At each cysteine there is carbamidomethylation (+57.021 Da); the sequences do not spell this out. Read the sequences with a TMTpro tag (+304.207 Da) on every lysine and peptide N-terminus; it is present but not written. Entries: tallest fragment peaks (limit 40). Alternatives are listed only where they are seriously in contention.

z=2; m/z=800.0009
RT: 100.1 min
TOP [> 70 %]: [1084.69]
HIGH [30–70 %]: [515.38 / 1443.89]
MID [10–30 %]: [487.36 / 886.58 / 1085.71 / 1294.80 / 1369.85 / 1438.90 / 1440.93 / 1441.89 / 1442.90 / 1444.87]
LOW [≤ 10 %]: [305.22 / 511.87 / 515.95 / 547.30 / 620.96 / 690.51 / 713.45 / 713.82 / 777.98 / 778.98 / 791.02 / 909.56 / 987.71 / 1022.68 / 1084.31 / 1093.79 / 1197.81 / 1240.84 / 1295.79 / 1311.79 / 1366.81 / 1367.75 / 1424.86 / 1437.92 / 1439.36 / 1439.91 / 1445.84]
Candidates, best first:
  PLPTPVLAFAIR [99%]
Modifications: only the fixed ones; Theoretical neutral mass: 1597.9880 Da; Mass error: -0.5 ppm; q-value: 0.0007; From protein: Phosphomannomutase (KY5_5049c, A0A291QEX6); Protein positions: 125-136; Stretches of unproven order: P5-V6
Fragment ions:
  487.36 a2
  515.38 b2
  690.51 y6
  713.45 b4
  791.02 p-H2O^2
  886.58 y8
  909.56 b6
  987.71 y9
  1022.68 b7
  1084.69 y10
  1085.71 y10 13C
  1093.79 b8
  1197.81 y11
  1240.84 b9
  1294.80 b10-NH3
  1295.79 b10-NH3 13C
  1311.79 b10
  1424.86 b11

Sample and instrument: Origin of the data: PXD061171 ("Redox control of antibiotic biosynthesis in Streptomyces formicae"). Sample from Streptomyces formicae. enzyme=trypsin. Instrument: Orbitrap Eclipse, CID. Expect fragment mass errors of up to 0.5 m/z.